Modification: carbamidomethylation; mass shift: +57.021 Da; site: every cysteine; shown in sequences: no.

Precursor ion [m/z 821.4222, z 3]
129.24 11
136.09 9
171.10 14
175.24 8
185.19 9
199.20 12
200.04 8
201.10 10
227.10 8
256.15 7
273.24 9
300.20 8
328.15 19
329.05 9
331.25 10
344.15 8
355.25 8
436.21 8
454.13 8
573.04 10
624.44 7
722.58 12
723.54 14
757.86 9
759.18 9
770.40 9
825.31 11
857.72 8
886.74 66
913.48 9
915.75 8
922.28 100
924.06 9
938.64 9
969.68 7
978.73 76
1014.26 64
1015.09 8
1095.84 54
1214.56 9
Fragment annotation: 175.24 is y1 | 331.25 is y2 | 722.58 is y12 2+ | 757.86 is y13 2+ | 886.74 is y16 2+ | 922.28 is y17 2+ | 978.73 is y18 2+ | 1014.26 is y19 2+ | 1095.84 is y20 2+ | 273.24 is b3 | 436.21 is b4 | 969.68 is y18-H2O 2+ | 256.15 is b3-NH3 | 136.09 is Imm-Y
Peptide call: GSQYAIAGTVAGLEALEEEIERR (prob. 0.99)
Modified residues: none | Theoretical neutral mass: 2461.2449 Da | Precursor error: -0.0 ppm | Intensity explained: 64% | Cleavages seen: 9 of 22 | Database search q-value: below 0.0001 | Organism: Mycolicibacterium smegmatis | Residues whose order the peaks leave open: G1-Q3, G8-V10, G12-E21

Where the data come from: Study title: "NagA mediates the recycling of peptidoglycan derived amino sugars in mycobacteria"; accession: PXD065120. Species of origin: Mycolicibacterium smegmatis. Recorded for this sample: material: whole cells; medium: Middlebrook 7H9; time: mid-exponential phase (OD600 0.8); genotype: wild type. Digestion enzyme: trypsin. Spectra were acquired on Orbitrap Fusion. Low-resolution MS/MS; allow 0.5 m/z on fragment masses.